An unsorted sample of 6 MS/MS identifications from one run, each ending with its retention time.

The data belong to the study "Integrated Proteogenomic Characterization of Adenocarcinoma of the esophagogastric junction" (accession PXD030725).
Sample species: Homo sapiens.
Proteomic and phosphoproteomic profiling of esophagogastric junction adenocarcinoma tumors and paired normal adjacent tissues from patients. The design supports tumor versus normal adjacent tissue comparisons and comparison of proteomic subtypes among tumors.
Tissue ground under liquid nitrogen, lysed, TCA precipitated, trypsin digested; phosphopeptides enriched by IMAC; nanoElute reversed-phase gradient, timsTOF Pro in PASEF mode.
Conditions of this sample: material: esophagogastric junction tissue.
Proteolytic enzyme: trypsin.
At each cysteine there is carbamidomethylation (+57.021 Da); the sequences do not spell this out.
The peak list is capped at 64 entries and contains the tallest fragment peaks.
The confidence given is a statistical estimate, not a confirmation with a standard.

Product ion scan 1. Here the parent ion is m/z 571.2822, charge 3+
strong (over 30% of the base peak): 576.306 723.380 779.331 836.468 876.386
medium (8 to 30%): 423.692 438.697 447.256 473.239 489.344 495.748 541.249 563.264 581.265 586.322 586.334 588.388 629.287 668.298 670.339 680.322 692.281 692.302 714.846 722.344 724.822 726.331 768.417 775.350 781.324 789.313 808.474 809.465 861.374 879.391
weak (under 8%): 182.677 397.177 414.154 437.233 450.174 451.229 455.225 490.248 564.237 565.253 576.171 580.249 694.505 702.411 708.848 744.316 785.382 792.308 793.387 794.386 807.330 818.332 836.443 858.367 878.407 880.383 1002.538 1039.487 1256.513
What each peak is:
mz,ion
438.70,y7^2+
450.17,y3
473.24,int PDIF
563.26,y4
576.31,b5
586.32,int PDIFL
692.30,y5
722.34,y12-H2O^2+
723.38,b6
779.33,y6
808.47,a7
836.47,b7
858.37,y7-H2O
876.39,y7
1002.54,b9-H2O
Peptide: LHPDIFLPSEICDR
Match confidence: 99%
RT: 58.7 min

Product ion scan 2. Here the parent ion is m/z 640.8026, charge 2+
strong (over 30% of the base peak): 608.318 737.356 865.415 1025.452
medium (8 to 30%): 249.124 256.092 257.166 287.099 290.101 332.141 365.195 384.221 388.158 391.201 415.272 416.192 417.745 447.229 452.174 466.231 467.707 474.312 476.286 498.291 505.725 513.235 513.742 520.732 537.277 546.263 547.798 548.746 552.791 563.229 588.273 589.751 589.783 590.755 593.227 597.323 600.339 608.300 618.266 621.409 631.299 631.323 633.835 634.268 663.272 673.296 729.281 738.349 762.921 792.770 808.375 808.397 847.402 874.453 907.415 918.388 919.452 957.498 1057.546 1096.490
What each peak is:
mz,ion
416.19,b4
513.24,y10^2+
537.28,y5
548.75,y11^2+
608.32,y6
673.30,b7
737.36,y7
808.40,y8
847.40,y9-H2O
865.42,y9
1025.45,y10
1096.49,y11
Peptide: LAACGAEAAAYGR
Match confidence: 99%
RT: 20.0 min

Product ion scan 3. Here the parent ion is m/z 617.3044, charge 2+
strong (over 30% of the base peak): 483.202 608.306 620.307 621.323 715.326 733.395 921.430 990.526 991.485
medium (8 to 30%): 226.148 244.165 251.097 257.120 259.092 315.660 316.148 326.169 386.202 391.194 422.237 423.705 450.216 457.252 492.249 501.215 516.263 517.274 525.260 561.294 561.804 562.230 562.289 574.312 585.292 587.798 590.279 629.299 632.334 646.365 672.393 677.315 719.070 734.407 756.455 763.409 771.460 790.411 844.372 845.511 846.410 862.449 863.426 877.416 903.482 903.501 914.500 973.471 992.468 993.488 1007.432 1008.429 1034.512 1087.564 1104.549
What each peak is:
mz,ion
457.25,y4
483.20,b4-H2O
501.22,b4
608.31,prec-H2O^2+
620.31,y5
733.40,y6
862.45,y7
973.47,y8-H2O
991.49,y8
1104.55,y9
Peptide: EIEELYANPR
Match confidence: 99%
RT: 31.0 min

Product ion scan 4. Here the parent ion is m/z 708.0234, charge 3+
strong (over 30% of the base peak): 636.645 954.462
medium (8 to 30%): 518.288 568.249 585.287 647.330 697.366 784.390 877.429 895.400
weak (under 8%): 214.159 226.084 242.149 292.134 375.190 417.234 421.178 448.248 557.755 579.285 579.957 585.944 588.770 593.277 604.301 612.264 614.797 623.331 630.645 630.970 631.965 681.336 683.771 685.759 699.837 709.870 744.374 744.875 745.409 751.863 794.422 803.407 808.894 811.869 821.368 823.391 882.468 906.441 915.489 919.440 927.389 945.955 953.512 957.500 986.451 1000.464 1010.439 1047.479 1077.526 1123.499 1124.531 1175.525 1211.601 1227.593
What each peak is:
mz,ion
421.18,int PGHE
518.29,y4
557.76,y9^2+
568.25,int PGHEF
636.65,y16^3+
647.33,y5
681.34,int PGHEFL
744.37,y12^2+
744.88,y12^2+ isotope
784.39,y6
808.89,y13^2+
877.43,y14^2+
945.96,y16-NH3^2+
954.46,y16^2+
986.45,y8
1227.59,y10
Peptide: TIPGHEFLLQSDHETELR
Match confidence: 99%
RT: 41.6 min

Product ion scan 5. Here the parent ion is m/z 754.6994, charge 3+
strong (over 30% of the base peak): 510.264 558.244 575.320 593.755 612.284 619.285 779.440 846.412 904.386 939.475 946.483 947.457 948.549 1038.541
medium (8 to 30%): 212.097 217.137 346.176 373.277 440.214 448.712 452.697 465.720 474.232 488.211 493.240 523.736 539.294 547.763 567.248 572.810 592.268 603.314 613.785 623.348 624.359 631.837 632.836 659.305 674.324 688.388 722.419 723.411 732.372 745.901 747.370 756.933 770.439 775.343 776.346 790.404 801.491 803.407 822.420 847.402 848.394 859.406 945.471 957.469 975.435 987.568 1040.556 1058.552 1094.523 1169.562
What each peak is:
mz,ion
346.18,int M[Oxidation]VV
452.70,b7^2+
488.21,b8^2+
523.74,b9^2+
558.24,b10-H2O^2+
567.25,b10^2+
593.76,b11-H2O^2+
612.28,b5
619.29,y6
659.31,b12^2+
732.37,y7
775.34,b6
822.42,b15^2+
846.41,y8
904.39,b7
945.47,y9
975.44,b8
1040.56,y10-H2O
1058.55,y10
Peptide: HEM[Oxidation]VVYEAASAIVNLPGCSAK
Match confidence: 99%
Probable co-eluting peptide: QYKPSASNAFMVCGVLYATR, charge 3, m/z 755.03; its peaks: y4 510.26, y5 623.35, y6 722.42, y7 779.44, y8 939.48, b9 947.46, y9 1038.54, b10 1094.52
RT: 59.0 min

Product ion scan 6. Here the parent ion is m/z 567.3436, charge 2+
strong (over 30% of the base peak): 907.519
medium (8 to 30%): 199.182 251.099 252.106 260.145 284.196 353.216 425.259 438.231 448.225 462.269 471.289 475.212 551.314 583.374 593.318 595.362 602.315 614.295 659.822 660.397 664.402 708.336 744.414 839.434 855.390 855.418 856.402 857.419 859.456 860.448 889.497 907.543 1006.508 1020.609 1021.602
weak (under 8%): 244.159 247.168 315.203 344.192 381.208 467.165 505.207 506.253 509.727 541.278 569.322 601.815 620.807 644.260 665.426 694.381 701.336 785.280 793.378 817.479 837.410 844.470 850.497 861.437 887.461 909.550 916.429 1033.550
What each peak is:
mz,ion
199.18,a2
284.20,b3
353.22,b4-H2O
381.21,y3
438.23,y4
551.31,y5
583.37,b6
664.40,y6
850.50,y8
889.50,y9-H2O
907.52,y9
1020.61,y10
Peptide: LIGSVLIGSFK
Match confidence: 99%
RT: 67.7 min